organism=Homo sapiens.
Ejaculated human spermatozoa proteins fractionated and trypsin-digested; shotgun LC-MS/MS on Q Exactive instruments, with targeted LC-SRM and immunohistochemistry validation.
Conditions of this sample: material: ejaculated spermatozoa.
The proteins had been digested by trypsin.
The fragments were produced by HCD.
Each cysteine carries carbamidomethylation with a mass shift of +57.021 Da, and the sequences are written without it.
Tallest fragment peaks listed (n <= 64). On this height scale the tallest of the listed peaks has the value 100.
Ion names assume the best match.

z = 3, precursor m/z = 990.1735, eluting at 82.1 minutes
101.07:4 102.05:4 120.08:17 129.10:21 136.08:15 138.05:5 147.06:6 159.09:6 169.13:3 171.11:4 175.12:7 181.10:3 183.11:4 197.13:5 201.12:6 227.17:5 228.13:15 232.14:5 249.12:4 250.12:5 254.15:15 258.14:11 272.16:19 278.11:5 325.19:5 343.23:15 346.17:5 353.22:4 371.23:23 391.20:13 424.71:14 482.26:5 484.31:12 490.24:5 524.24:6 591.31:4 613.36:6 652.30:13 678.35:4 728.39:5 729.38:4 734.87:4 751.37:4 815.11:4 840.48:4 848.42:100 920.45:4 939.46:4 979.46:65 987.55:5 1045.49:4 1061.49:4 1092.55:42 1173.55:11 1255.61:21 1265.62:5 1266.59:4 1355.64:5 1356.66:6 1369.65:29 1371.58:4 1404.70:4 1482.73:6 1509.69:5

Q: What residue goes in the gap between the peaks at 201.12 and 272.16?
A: Gap: 71.04 | Match: alanine (A) | Residue mass: 71.04

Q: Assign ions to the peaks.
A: [(175.12, "y1"), (232.14, "y2"), (181.10, "y3^2"), (524.24, "y4"), (652.30, "y5"), (751.37, "y6"), (848.42, "y7"), (424.71, "y7^2"), (979.46, "y8"), (490.24, "y8^2"), (1092.55, "y9"), (1255.61, "y10"), (1369.65, "y11"), (1482.73, "y12"), (201.12, "b2"), (272.16, "b3"), (371.23, "b4"), (484.31, "b5"), (613.36, "b6"), (728.39, "b7"), (1173.55, "b11"), (183.11, "b2-H2O"), (254.15, "b3-H2O"), (353.22, "b4-H2O"), (343.23, "a4"), (169.13, "internal PV-CO"), (171.11, "internal AV"), (197.13, "internal PV"), (227.17, "internal IL"), (228.13, "internal LN"), (250.12, "internal NY-CO"), (258.14, "internal SAV"), (278.11, "internal NY"), (325.19, "internal PVQ"), (391.20, "internal LNY"), (101.07, "immonium Q"), (102.05, "immonium E"), (136.08, "immonium Y")]

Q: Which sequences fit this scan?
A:
* ISAVLEDTTDQLSILNYIMPVQYEGR 0.99

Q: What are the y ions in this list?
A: y1, y2, y3, y4, y5, y6, y7, y8, y9, y10, y11 and y12.

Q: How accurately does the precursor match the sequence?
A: The m/z calculates to 990.1706, so the error is +2.9 ppm.

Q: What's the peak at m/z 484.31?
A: m/z 484.31 is identified as b5, representing the first 5 residues (ISAVL), charge 1+.

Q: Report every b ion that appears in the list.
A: b2, b3, b4, b5, b6, b7 and b11.